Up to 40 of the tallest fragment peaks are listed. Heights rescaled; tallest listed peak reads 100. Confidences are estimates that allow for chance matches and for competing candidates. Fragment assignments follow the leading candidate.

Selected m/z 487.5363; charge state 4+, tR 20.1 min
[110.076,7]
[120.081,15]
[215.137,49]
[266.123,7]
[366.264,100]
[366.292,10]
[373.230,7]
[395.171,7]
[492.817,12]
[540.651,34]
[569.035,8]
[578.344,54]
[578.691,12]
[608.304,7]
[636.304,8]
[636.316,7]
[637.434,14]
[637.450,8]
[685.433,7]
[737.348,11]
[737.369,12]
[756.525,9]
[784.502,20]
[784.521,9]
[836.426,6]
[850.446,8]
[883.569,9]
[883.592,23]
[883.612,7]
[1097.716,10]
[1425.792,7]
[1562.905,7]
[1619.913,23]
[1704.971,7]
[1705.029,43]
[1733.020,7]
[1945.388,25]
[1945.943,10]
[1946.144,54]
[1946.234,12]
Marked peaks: 215.137 = y2; 850.446 = y8; 373.230 = b3; 685.433 = b6; 784.502 = b7; 883.569 = b8; 492.817 = b9^2; 1097.716 = b10; 1425.792 = b13; 1562.905 = b14; 1619.913 = b15; 540.651 = b15^3; 1733.020 = b16; 578.344 = b16^3; 756.525 = a7; 1705.029 = a16; 266.123 = AHG internal; 395.171 = EAHG internal; 637.434 = PKKALV internal; 120.081 = imm F
Leading candidate: FPKKALVVTIQEAHGLPV
Reliability: 90%
Mods: none; Elemental formula: C92H151N23O23; Calculated mass: 1946.1353 Da; Share of listed intensity explained: 50%; Cleavages seen: 10 of 17; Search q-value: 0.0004; From protein: Synaptotagmin-11 (SYT11, Q9BT88); Location: 169-186; Organism: Homo sapiens; Precursor neutral mass: 1946.116 Da; Order not shown by the fragments: F1-K3, K4-L6, Q11-A13, P17-V18

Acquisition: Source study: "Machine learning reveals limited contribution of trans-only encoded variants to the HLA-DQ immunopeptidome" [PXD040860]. Material from Homo sapiens was analysed. Recorded for this sample: run type: fraction series; strain: IHW09060; material: HLA-homozygous B lymphoblastoid cells; medium: RPMI with 15% fetal bovine serum and sodium pyruvate; extract: HLA-DQ-bound peptides (SPVL3 antibody affinity eluate); fraction: RP-HPLC fraction 23. Data were acquired on peptides that had not been treated with a protease. Recorded on TripleTOF 5600.